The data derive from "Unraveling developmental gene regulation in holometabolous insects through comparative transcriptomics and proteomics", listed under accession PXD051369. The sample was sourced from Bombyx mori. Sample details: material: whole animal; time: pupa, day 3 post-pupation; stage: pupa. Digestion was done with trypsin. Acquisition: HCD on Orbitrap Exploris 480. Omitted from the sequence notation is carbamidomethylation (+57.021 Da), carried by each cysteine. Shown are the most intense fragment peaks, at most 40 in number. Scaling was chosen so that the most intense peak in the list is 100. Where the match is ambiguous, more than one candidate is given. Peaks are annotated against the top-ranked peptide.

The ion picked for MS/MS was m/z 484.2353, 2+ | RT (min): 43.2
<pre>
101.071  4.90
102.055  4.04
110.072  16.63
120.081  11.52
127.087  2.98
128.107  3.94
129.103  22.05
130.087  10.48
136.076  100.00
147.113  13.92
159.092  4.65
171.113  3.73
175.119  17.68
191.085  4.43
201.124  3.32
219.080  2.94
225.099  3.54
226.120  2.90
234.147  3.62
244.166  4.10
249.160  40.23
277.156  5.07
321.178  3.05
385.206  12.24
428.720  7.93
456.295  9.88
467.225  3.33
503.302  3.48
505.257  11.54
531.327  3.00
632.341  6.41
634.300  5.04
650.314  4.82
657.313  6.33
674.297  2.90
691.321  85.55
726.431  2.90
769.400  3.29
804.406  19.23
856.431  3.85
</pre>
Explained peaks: 175.119 [y1], 505.257 [y4], 634.300 [y5], 691.321 [y6], 804.406 [y7], 277.156 [b2], 674.297 [y6-NH3], 249.160 [a2], 171.113 [int LG], 102.055 [immonium E], 136.076 [immonium Y]
Candidate: YLGECAVR
Match probability: 90%
Alternatives: none in contention
Monoisotopic mass: 966.4593 Da | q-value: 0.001 | Species: Bombyx mori | Residues the ladder does not order: C5-V7